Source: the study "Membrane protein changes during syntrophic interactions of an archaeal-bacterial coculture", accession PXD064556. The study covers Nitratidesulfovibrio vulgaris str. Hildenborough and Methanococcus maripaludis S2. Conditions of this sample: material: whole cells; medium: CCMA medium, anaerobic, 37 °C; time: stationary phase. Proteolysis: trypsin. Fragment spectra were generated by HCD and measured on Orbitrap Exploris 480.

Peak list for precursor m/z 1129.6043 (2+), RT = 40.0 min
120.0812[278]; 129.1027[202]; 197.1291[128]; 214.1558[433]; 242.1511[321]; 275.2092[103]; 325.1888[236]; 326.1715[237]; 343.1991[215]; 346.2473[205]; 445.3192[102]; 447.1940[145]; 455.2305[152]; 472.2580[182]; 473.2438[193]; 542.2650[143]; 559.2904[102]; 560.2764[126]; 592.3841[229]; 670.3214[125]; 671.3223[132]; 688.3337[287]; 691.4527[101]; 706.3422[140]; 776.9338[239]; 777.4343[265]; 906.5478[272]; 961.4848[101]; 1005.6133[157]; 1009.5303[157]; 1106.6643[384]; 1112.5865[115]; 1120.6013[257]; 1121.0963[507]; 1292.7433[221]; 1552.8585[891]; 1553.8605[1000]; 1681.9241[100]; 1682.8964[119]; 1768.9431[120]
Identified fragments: 1553.8605 (y13 isotope); 1552.8585 (y13); 1121.0963 (precursor-NH3 2+); 214.1558 (a2); 1106.6643 (y10); 242.1511 (b2); 688.3337 (b6-H2O); 120.0812 (Imm-F); 906.5478 (y8); 777.4343 (y13 2+ isotope); 1120.6013 (precursor-H2O 2+); 776.9338 (y13 2+); 326.1715 (b3-NH3); 325.1888 (b3-H2O); 592.3841 (y5); 1292.7433 (y11); 343.1991 (b3); 346.2473 (y3); 129.1027 (y1-H2O); 473.2438 (b4-NH3); 472.2580 (b4-H2O); 1005.6133 (y9); 706.3422 (b6); 560.2764 (b5-NH3); 1768.9431 (y15); 275.2092 (y2); 559.2904 (b5-H2O); 445.3192 (y4); 691.4527 (y6)
Candidate: QITFSEPYWTVSQVFVAKK
Conf.: 99%
Mods: none; Elemental formula: C108H160N24O29; Calculated monoisotopic mass: 2257.1783 Da; Precursor error: +7.0 ppm; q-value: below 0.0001; Species: Nitratidesulfovibrio vulgaris; Residues the ladder does not order: Q1-I2, S5-E6, P7-Y8, S12-Q13